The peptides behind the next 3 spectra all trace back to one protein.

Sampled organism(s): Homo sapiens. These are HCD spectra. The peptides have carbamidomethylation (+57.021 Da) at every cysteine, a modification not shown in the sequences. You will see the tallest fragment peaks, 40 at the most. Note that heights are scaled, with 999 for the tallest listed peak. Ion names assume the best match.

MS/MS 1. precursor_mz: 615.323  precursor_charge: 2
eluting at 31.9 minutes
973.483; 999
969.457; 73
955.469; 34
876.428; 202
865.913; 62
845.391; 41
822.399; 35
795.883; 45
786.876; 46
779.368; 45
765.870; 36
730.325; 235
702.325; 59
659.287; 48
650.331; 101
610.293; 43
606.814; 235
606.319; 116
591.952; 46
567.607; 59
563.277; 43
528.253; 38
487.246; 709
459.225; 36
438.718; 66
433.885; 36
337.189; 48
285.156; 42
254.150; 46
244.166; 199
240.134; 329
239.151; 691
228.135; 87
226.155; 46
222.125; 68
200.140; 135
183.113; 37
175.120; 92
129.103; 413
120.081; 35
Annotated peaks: 244.166 [y2], 650.331 [y6], 779.368 [y7], 876.428 [y8], 438.718 [y8^2], 973.483 [y9], 487.246 [y9^2], 129.103 [y1-18], 226.155 [y2-18], 955.469 [y9-18], 239.151 [b2-18], 240.134 [b2-17], 337.189 [b3-17], 563.277 [b5-17], 969.457 [b9-17], 606.319 [prec-18^2], 606.814 [prec-17^2], 659.287 [int(PPEGFM)], 120.081 [F immonium]
Leading candidate: QKPPEGFMAPK
Estimated confidence: almost certain
Close rivals: none

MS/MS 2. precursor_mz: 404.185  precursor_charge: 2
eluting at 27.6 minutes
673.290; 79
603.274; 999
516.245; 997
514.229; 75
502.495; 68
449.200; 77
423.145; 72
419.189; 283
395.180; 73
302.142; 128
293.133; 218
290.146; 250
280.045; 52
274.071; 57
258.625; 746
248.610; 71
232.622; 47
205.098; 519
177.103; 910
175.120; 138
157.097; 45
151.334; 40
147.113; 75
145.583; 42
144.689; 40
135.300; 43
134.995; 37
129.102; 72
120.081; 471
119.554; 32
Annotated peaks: 175.120 [y1], 290.146 [y2], 419.189 [y3], 516.245 [y4], 258.625 [y4^2], 603.274 [y5], 302.142 [y5^2], 205.098 [b2], 293.133 [y5-18^2], 177.103 [a2], 395.180 [prec-18^2], 120.081 [F immonium]
Leading candidate: GFSPEDR
Estimated confidence: almost certain
Close rivals: none

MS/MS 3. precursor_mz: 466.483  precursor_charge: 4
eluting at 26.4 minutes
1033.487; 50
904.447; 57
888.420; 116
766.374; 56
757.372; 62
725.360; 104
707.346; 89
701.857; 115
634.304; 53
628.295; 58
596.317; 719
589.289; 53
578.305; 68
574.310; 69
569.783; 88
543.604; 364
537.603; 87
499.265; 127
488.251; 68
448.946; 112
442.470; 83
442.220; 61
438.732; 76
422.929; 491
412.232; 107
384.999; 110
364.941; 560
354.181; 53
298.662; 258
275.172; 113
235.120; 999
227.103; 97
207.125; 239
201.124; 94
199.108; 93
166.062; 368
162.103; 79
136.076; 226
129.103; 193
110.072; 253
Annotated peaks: 275.172 [y3], 412.232 [y4], 499.265 [y5], 596.317 [y6], 298.662 [y6^2], 725.360 [y7], 888.420 [y8], 701.857 [y13^2], 766.374 [y14^2], 543.604 [y15^3], 589.289 [y16^3], 442.220 [y16^4], 235.120 [b2], 488.251 [b9^2], 569.783 [b10^2], 634.304 [b11^2], 129.103 [y1-18], 201.124 [y2-17], 578.305 [y6-18], 707.346 [y7-18], 354.181 [y7-18^2], 757.372 [y14-18^2], 207.125 [a2], 199.108 [int(PE-28)], 227.103 [int(PE)], 628.295 [int(PETGKD)], 110.072 [H immonium], 136.076 [Y immonium], 442.470 [y16^4+i]
Leading candidate: PHPETGKDLYEPSHGAK
Estimated confidence: almost certain
Close rivals: none

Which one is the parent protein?
Bifunctional 3'-phosphoadenosine 5'-phosphosulfate synthase 1 (PAPSS1, O43252).

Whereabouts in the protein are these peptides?
GFSPEDR (100-106), PHPETGKDLYEPSHGAK (528-544), QKPPEGFMAPK (599-609).

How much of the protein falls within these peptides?
covered=35; length=624 residues; coverage=6%